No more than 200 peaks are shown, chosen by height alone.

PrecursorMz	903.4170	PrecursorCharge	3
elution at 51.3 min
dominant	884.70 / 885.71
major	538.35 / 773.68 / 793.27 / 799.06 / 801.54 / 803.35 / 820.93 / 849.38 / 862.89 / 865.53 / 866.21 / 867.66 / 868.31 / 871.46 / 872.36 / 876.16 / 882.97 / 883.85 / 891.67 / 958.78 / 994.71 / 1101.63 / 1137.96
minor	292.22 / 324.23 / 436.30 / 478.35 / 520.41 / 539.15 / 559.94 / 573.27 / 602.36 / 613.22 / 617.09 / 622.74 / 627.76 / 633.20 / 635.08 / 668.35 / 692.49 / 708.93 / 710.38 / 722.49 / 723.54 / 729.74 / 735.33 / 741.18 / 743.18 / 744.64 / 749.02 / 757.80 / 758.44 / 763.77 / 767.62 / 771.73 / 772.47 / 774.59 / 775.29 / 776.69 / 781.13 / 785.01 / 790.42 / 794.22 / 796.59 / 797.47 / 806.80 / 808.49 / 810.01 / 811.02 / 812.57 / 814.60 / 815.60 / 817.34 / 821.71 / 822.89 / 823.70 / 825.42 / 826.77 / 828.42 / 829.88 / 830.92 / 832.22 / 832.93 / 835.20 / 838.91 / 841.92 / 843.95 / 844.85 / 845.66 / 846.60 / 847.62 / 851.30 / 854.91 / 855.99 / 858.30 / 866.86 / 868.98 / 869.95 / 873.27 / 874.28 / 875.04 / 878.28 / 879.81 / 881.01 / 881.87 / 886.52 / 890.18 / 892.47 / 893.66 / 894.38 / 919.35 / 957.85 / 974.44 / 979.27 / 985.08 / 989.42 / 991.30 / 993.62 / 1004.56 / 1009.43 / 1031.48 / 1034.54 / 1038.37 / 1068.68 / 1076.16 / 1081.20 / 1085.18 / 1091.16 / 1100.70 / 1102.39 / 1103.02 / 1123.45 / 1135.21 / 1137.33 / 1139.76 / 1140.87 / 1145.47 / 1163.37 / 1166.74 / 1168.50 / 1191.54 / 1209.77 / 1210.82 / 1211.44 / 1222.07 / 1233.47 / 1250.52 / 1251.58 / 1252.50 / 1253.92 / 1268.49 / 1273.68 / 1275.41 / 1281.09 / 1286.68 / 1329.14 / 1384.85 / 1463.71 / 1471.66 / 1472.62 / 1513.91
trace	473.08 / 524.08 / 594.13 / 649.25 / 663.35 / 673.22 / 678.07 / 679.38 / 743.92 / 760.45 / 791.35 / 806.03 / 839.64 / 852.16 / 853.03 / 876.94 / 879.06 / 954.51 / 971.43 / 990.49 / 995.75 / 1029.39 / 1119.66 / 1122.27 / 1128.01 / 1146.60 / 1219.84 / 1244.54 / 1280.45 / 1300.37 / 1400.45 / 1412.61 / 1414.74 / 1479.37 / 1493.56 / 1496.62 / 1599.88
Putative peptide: GTEFAESADAALQ[+0.9840]GDPALQDAGDSSRK 55%; else GTEFAESADAALQGDPALQDAGDSSRK as its M+1 isotope 15%; else something unlisted 30%
Either deamidation, or the instrument picked a heavier isotope.
Observed mass: 2707.229 Da
Ions assigned (best match):
  649.25 y6
  835.20 y8
  1244.54 y12
  708.93 y14 2+
  773.68 y15 2+
  865.53 y17 2+
  958.78 y19 2+
  1137.96 y23 2+
  884.70 y26 3+
  722.49 b7
  793.27 b8
  979.27 b10
  1163.37 b12
  723.54 b7 M+1
  794.22 b8 M+1

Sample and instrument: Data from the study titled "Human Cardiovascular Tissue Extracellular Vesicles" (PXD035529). Sample conditions: organism: Homo sapiens; material: aortic valve tissue extracellular vesicles. Peptides were produced with trypsin as the protease. Peptides were fragmented with CID and the spectra were recorded on Orbitrap Fusion Lumos. Expect fragment mass errors of up to 0.5 m/z.